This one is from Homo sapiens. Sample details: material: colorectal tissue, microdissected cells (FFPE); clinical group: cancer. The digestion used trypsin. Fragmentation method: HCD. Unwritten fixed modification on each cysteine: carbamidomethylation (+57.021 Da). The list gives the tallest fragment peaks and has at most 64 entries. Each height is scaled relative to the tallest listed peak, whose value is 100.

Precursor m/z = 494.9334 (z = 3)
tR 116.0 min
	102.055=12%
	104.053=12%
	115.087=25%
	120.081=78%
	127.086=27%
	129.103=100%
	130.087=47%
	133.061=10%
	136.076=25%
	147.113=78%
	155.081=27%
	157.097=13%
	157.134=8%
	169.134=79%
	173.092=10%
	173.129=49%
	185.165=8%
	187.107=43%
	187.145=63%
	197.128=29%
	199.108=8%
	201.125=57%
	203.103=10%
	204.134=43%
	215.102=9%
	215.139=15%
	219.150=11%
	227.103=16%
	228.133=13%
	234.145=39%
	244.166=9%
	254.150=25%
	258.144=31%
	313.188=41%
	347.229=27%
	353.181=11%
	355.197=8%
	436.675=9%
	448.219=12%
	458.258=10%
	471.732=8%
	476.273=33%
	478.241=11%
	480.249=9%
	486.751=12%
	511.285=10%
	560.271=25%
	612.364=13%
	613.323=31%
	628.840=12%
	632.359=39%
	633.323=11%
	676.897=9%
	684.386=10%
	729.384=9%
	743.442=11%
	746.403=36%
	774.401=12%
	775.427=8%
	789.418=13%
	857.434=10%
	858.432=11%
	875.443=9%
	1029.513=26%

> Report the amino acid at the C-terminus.
Lysine [K].

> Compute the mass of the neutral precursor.
1481.778 Da, which is the difference m/z − 1.00728 multiplied by 3.

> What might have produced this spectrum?
  SGLPVGPENGVELSK (prob. 99%)

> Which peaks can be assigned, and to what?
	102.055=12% [Imm-E]
	104.053=12% [?]
	115.087=25% [?]
	120.081=78% [?]
	127.086=27% [?]
	129.103=100% [y1-18]
	130.087=47% [y1-17]
	133.061=10% [?]
	136.076=25% [?]
	147.113=78% [y1]
	155.081=27% [?]
	157.097=13% [?]
	157.134=8% [?]
	169.134=79% [?]
	173.092=10% [?]
	173.129=49% [?]
	185.165=8% [?]
	187.107=43% [?]
	187.145=63% [?]
	197.128=29% [?]
	199.108=8% [?]
	201.125=57% [?]
	203.103=10% [?]
	204.134=43% [?]
	215.102=9% [?]
	215.139=15% [?]
	219.150=11% [?]
	227.103=16% [?]
	228.133=13% [?]
	234.145=39% [y2]
	244.166=9% [?]
	254.150=25% [internal-PVG]
	258.144=31% [b3]
	313.188=41% [?]
	347.229=27% [y3]
	353.181=11% [?]
	355.197=8% [b4]
	436.675=9% [?]
	448.219=12% [?]
	458.258=10% [y4-18]
	471.732=8% [?]
	476.273=33% [y4]
	478.241=11% [y9-17^2]
	480.249=9% [?]
	486.751=12% [y9^2]
	511.285=10% [b6]
	560.271=25% [?]
	612.364=13% [?]
	613.323=31% [y12^2]
	628.840=12% [?]
	632.359=39% [y6]
	633.323=11% [?]
	676.897=9% [?]
	684.386=10% [?]
	729.384=9% [y7-17]
	743.442=11% [?]
	746.403=36% [y7]
	774.401=12% [?]
	775.427=8% [?]
	789.418=13% [?]
	857.434=10% [y8-18]
	858.432=11% [y8-18 13C]
	875.443=9% [y8]
	1029.513=26% [y10]

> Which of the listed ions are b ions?
b3, b4 and b6.

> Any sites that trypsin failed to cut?
None were missed.